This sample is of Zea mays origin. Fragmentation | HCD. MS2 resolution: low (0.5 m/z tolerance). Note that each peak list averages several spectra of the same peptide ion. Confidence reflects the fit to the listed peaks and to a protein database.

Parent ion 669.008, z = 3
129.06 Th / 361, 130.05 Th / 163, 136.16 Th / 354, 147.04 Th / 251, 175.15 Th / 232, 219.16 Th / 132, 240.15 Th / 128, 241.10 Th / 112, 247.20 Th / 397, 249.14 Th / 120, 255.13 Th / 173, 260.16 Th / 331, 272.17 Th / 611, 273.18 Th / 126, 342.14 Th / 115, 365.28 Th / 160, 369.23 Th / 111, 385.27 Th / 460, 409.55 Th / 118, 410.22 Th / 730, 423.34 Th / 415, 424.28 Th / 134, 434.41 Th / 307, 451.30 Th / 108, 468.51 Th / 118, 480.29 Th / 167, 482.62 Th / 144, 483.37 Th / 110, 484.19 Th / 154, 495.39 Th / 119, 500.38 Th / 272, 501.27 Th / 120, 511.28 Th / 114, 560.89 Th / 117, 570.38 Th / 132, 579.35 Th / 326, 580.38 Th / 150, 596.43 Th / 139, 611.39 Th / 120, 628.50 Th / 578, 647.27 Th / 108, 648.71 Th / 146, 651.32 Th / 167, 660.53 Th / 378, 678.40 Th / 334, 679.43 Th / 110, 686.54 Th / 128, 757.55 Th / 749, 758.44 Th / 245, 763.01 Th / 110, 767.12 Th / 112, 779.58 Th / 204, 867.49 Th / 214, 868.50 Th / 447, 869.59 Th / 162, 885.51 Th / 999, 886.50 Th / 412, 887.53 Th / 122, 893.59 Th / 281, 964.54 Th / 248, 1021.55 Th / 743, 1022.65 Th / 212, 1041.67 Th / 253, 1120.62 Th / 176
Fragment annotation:
- y(1)+, 175.15
- y(2)+, 272.17
- y(3)+, 385.27
- y(4)+, 500.38
- y(5)+, 628.50
- y(6)+, 757.55
- y(7)+, 885.51
- y(9)+, 1041.67
- b(4)+, 451.30
- b(5)+, 579.35
- b(6)+, 678.40
- b(7)+, 779.58
- b(9)+, 893.59
- b(10)+, 964.54
- b(11)+, 1021.55
- b(11)++, 511.28
- b(12)+, 1120.62
- b(12)++, 560.89
- y(5)-NH3+, 611.39
- y(7)-NH3+, 868.50
- a(4)+, 423.34
- b(17)++ or y(7)-H2O+, 867.49
- y(4)+ M+1, 501.27
- b(5)+ M+1, 580.38
- b(6)+ M+1, 679.43
- y(6)+ M+1, 758.44
- y(7)-NH3+ M+1, 869.59
- y(7)+ M+1, 886.50
- b(11)+ M+1, 1022.65
Likeliest peptide: AEIHQVTGGAGVQEQDLPR
Posterior probability: 99%
Modifications: none
Formula: C84H137N27O30
Calculated monoisotopic mass: 2004.0025 Da
Intensity explained: 58%
Backbone bonds with an ion: 14 of 18
Order not shown by the fragments: A1-H4